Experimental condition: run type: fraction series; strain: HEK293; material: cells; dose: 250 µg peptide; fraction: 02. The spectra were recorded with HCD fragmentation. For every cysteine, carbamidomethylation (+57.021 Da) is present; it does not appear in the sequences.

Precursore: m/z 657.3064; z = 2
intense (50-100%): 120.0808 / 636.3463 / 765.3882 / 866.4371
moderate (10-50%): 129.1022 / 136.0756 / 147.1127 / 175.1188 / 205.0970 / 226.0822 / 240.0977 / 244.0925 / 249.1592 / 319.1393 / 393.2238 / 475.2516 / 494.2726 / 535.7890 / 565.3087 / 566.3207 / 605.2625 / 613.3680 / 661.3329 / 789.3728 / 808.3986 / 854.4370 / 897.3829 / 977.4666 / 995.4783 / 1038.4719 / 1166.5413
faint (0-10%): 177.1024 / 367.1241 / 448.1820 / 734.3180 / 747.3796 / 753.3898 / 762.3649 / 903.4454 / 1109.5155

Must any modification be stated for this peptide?
Modifications to report: none.

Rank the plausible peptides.
FGNETEAATFAR
Confidence in the match: very strong
Not ruled out: -

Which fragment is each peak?
y8 866.4371 | F immonium 120.0808 | y6 636.3463 | y7 765.3882 | y5 565.3087 | y4 494.2726 | y9 995.4783 | b3 319.1393 | y1 175.1188 | b2 205.0970 | y11 1166.5413 | int NE 244.0925 | y3 393.2238 | y9-H2O 977.4666 | int NE-H2O 226.0822 | b4 448.1820 | a2 177.1024 | y7-H2O 747.3796 | y10 1109.5155

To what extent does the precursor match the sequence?
By calculation the m/z is 657.3097, which means an error of -5.0 ppm.